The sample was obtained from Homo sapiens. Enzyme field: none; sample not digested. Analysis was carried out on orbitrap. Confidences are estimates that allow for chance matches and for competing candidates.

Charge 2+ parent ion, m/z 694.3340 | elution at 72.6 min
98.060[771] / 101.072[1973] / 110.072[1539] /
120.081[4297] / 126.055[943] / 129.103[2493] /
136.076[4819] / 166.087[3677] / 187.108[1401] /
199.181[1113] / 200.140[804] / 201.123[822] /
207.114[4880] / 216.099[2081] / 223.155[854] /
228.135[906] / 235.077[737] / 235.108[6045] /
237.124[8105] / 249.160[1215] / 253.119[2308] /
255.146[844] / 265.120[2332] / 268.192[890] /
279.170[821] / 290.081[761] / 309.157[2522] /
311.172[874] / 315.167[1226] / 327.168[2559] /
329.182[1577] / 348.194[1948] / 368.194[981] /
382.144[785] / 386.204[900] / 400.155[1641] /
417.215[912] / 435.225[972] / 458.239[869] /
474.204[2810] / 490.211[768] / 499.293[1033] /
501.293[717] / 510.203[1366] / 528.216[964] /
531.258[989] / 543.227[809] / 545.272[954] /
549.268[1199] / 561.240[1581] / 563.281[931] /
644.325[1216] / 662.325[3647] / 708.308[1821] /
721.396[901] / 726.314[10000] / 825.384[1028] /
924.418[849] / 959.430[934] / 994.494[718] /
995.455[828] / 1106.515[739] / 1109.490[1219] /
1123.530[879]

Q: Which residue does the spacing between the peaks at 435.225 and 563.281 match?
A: Gap of 128.056 observed, consistent with residue mass 128.059 for glutamine (Q).

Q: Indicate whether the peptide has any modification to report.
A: Yep: oxidation on M10.

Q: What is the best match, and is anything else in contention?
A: AYISQVPTQM[+15.9949]SF
Match confidence: 0.99

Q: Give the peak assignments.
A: {"726.314": "y6", "235.108": "b2", "207.114": "a2", "136.076": "imm(Y)", "120.081": "imm(F)", "166.087": "y1", "474.204": "int(PTQM[+15.9949])", "327.168": "int(PTQ)", "309.157": "int(PTQ-H2O)", "253.119": "y2", "216.099": "int(SQ)", "101.072": "imm(Q)", "348.194": "b3", "708.308": "y6-H2O", "400.155": "y3", "561.240": "int(PTQM[+15.9949]S)", "329.182": "int(ISQ)", "510.203": "y4-H2O", "315.167": "int(SQV)", "825.384": "y7", "435.225": "b4", "528.216": "y4", "545.272": "b5-H2O", "563.281": "b5", "417.215": "b4-H2O", "228.135": "int(QV)", "311.172": "int(ISQ-H2O)", "201.123": "int(IS)", "200.140": "int(QV-CO)", "382.144": "y3-H2O", "235.077": "int(M[+15.9949]S)"}

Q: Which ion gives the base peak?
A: It is y6 at m/z 726.314: the last 6 residues (PTQMSF), charge 1+.

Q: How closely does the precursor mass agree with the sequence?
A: We calculate m/z 694.3318, so the error is +3.2 ppm.